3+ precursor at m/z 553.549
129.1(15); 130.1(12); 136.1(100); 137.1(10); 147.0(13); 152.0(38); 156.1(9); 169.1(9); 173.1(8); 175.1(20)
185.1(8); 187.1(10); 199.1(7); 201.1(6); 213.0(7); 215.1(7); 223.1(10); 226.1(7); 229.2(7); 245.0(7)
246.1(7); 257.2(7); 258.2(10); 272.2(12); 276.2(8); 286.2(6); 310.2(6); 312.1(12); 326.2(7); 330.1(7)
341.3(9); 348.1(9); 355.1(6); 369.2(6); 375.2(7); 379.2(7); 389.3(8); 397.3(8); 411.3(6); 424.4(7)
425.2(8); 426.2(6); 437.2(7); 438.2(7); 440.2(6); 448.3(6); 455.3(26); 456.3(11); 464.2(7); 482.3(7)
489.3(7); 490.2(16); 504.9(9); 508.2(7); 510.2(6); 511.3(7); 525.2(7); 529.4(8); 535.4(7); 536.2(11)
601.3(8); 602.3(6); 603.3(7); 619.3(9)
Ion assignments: 147.0 y1+ | 276.2 y2+ | 389.3 y3+ | 619.3 y5+ | 185.1 b2+ | 129.1 y1-H2O+ | 258.2 y2-H2O+ | 490.2 y4+ or b5+ | 536.2 b10-H3PO4++ or y9-H3PO4++ | 136.1 immonium Y
Putative peptide: SPCDSGYS[+79.9663]YETIEK (confidence 70%) / SPCDS[+79.9663]GYSYETIEK (confidence 10%) / S[+79.9663]PCDSGYSYETIEK (confidence 10%)
Taxon: Mus musculus
Measured neutral mass: 1657.625 Da

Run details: Sample species: Mus musculus. MS used: Orbitrap Fusion Lumos. The fragment scans are low resolution (about ±0.5 m/z).